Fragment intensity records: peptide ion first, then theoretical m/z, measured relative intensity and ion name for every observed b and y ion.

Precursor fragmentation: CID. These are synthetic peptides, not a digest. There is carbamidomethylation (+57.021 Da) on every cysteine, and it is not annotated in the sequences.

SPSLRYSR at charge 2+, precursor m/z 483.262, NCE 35
(175.12,48.9) = y1
(185.09,50.6) = b2
(262.15,19.3) = y2
(272.12,17.1) = b3
(291.16,3.1) = y4²⁺
(347.70,26.0) = y5²⁺
(352.69,4.9) = b6²⁺
(385.21,9.7) = b4
(391.22,100.0) = y6²⁺
(396.21,14.2) = b7²⁺
(425.21,96.9) = y3
(439.75,54.1) = y7²⁺
(541.31,38.3) = b5
(581.32,12.2) = y4
(694.40,10.1) = y5
(704.37,18.4) = b6
(781.43,11.7) = y6
(791.40,79.4) = b7
(878.48,0.7) = y7

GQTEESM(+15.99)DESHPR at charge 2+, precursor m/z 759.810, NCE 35
(272.17,64.5) = y2
(287.14,2.6) = b3
(409.23,24.9) = y3
(416.18,3.3) = b4
(487.70,1.6) = y8²⁺
(496.26,24.6) = y4
(545.22,5.4) = b5
(552.22,5.3) = y9²⁺
(616.75,10.0) = y10²⁺
(624.23,0.6) = b11²⁺
(625.31,100.0) = y5
(632.25,2.3) = b6
(667.27,70.9) = y11²⁺
(731.30,3.1) = y12²⁺
(740.33,18.1) = y6
(779.29,0.7) = b7
(887.37,11.2) = y7
(894.31,37.8) = b8
(974.40,56.0) = y8
(1023.36,7.5) = b9
(1103.44,31.4) = y9
(1110.39,7.9) = b10
(1232.48,7.9) = y10
(1247.45,84.5) = b11
(1333.53,15.5) = y11
(1344.50,1.9) = b12

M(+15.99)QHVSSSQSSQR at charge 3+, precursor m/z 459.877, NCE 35
(175.12,1.0) = y1
(207.08,1.3) = b3²⁺
(239.12,2.8) = y4²⁺
(276.10,1.0) = b2
(300.13,2.5) = b5²⁺
(303.15,7.1) = y5²⁺
(303.18,7.1) = y2
(346.67,5.0) = y6²⁺
(387.17,9.8) = b7²⁺
(390.19,20.3) = y7²⁺
(390.21,20.3) = y3
(433.70,10.4) = y8²⁺
(451.20,39.0) = b8²⁺
(477.24,100.0) = y4
(483.24,1.0) = y9²⁺
(494.71,15.8) = b9²⁺
(512.23,3.0) = b4
(551.77,4.5) = y10²⁺
(599.26,1.5) = b5
(602.26,3.5) = b11²⁺
(605.30,10.4) = y5
(686.29,1.8) = b6
(692.33,4.3) = y6
(773.32,2.6) = b7
(779.36,1.8) = y7

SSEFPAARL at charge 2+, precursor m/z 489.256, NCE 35
(175.07,4.8) = b2
(264.17,4.2) = y5²⁺
(288.20,6.0) = y2
(304.11,12.8) = b3
(337.70,2.0) = y6²⁺
(359.24,2.0) = y3
(402.22,9.3) = y7²⁺
(423.71,25.3) = b8²⁺
(430.28,3.3) = y4
(445.74,1.3) = y8²⁺
(451.18,51.0) = b4
(527.33,100.0) = y5
(548.24,2.2) = b5
(619.27,1.2) = b6
(674.40,27.5) = y6
(690.31,3.6) = b7
(803.44,7.9) = y7
(846.41,2.3) = b8
(890.47,0.1) = y8

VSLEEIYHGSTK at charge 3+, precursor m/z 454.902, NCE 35
(147.11,0.3) = y1
(168.10,0.1) = y3²⁺
(187.11,13.0) = b2
(196.61,0.1) = y4²⁺
(248.16,0.2) = y2
(265.14,0.6) = y5²⁺
(300.19,0.6) = b3
(335.19,0.7) = y3
(346.67,1.6) = y6²⁺
(392.21,1.5) = y4
(403.21,4.0) = y7²⁺
(429.23,1.4) = b4
(467.74,5.4) = y8²⁺
(486.25,0.4) = b8²⁺
(514.76,0.3) = b9²⁺
(529.27,1.4) = y5
(532.26,16.3) = y9²⁺
(558.27,1.0) = b10²⁺
(558.28,1.0) = b5
(588.80,100.0) = y10²⁺
(608.80,0.3) = b11²⁺
(632.31,68.3) = y11²⁺
(671.36,0.4) = b6
(692.34,2.3) = y6
(805.42,0.9) = y7
(834.42,0.1) = b7
(934.46,1.0) = y8
(971.48,0.1) = b8
(1028.50,0.1) = b9
(1063.51,0.2) = y9
(1115.54,0.1) = b10

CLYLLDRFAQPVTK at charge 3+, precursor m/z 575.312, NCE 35
(174.12,0.1) = y3²⁺
(222.64,0.1) = y4²⁺
(248.16,1.2) = y2
(274.12,6.0) = b2
(322.19,0.1) = y6²⁺
(347.23,0.2) = y3
(395.73,0.2) = y7²⁺
(437.19,5.8) = b3
(444.28,2.5) = y4
(467.74,1.0) = b7²⁺
(473.78,2.4) = y8²⁺
(531.29,4.1) = y9²⁺
(541.28,0.6) = b8²⁺
(550.27,1.4) = b4
(572.34,0.1) = y5
(576.80,0.1) = b9²⁺
(587.83,7.9) = y10²⁺
(640.83,0.4) = b10²⁺
(643.38,1.5) = y6
(644.37,24.3) = y11²⁺
(663.35,0.6) = b5
(689.35,0.2) = b11²⁺
(725.91,100.0) = y12²⁺
(738.89,0.2) = b12²⁺
(778.38,0.3) = b6
(782.45,3.6) = y13²⁺
(789.41,0.4) = b13²⁺
(790.45,1.0) = y7
(934.48,0.2) = b7
(946.55,0.2) = y8
(1061.57,0.1) = y9
(1081.55,0.1) = b8
(1152.59,0.1) = b9
(1174.66,0.1) = y10
(1280.65,0.3) = b10

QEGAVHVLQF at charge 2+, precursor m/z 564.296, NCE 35
(166.09,11.7) = y1
(258.11,7.0) = b2
(294.14,24.3) = y2
(311.65,0.4) = b6²⁺
(315.13,1.2) = b3
(322.18,2.5) = y5²⁺
(361.19,1.1) = b7²⁺
(386.17,2.6) = b4
(407.23,9.2) = y3
(407.23,9.2) = y7²⁺
(417.73,9.3) = b8²⁺
(435.75,1.2) = y8²⁺
(481.76,100.0) = b9²⁺
(485.24,4.0) = b5
(500.27,2.4) = y9²⁺
(506.30,6.2) = y4
(622.29,4.8) = b6
(643.36,12.5) = y5
(721.36,7.8) = b7
(742.42,7.4) = y6
(813.46,1.7) = y7
(834.45,25.6) = b8
(870.48,17.7) = y8
(962.51,7.6) = b9
(999.53,0.9) = y9

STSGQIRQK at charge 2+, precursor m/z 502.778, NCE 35
(147.11,1.8) = y1
(189.09,8.9) = b2
(275.17,3.6) = y2
(276.12,1.0) = b3
(333.14,1.0) = b4
(336.71,2.5) = y5²⁺
(365.22,15.2) = y6²⁺
(365.70,15.2) = b7²⁺
(408.74,100.0) = y7²⁺
(429.73,2.4) = b8²⁺
(431.27,30.8) = y3
(459.26,24.9) = y8²⁺
(461.20,7.6) = b5
(544.36,25.1) = y4
(574.28,3.1) = b6
(672.42,9.6) = y5
(729.44,23.7) = y6
(730.38,20.9) = b7
(816.47,35.9) = y7
(858.44,13.1) = b8
(917.52,0.2) = y8

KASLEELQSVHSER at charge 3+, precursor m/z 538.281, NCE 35
(152.58,0.1) = y2²⁺
(175.12,3.4) = y1
(196.10,0.1) = y3²⁺
(200.14,2.0) = b2
(264.63,11.1) = y4²⁺
(287.17,0.7) = b3
(304.16,2.4) = y2
(314.16,3.4) = y5²⁺
(329.67,0.6) = b6²⁺
(357.68,7.2) = y6²⁺
(386.22,2.0) = b7²⁺
(391.19,22.1) = y3
(400.26,2.0) = b4
(421.71,3.8) = y7²⁺
(450.25,1.8) = b8²⁺
(478.25,9.8) = y8²⁺
(493.76,5.2) = b9²⁺
(528.25,47.2) = y4
(529.30,17.6) = b5
(542.77,2.2) = y9²⁺
(607.29,8.1) = y10²⁺
(611.82,9.6) = b11²⁺
(627.32,12.2) = y5
(655.34,3.4) = b12²⁺
(658.34,14.9) = b6
(663.84,6.7) = y11²⁺
(707.35,65.6) = y12²⁺
(714.35,34.0) = y6
(719.86,8.0) = b13²⁺
(742.87,100.0) = y13²⁺
(771.42,10.4) = b7
(842.41,11.3) = y7
(899.48,3.7) = b8
(955.50,3.3) = y8
(986.52,4.1) = b9
(1084.54,2.2) = y9
(1085.58,5.1) = b10
(1213.58,0.8) = y10
(1326.66,0.2) = y11

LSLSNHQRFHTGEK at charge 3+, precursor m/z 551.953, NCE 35
(167.09,0.2) = y3²⁺
(201.12,7.0) = b2
(276.16,1.0) = y2
(286.15,0.2) = y5²⁺
(314.21,0.6) = b3
(326.67,0.4) = b6²⁺
(333.18,1.5) = y3
(401.24,1.6) = b4
(434.22,2.9) = y4
(437.73,2.3) = y7²⁺
(468.75,2.6) = b8²⁺
(501.76,6.6) = y8²⁺
(570.29,8.9) = y9²⁺
(571.28,2.1) = y5
(610.82,3.3) = b10²⁺
(627.31,11.2) = y10²⁺
(652.34,3.6) = b6
(661.34,1.1) = b11²⁺
(670.83,29.1) = y11²⁺
(718.35,17.5) = y6
(727.37,100.0) = y12²⁺
(754.37,28.8) = b13²⁺
(770.88,89.0) = y13²⁺
(780.40,1.1) = b7
(874.45,0.6) = y7
(936.50,0.2) = b8
(1002.51,0.3) = y8
(1083.57,0.2) = b9
(1139.57,0.1) = y9
(1340.65,0.1) = y11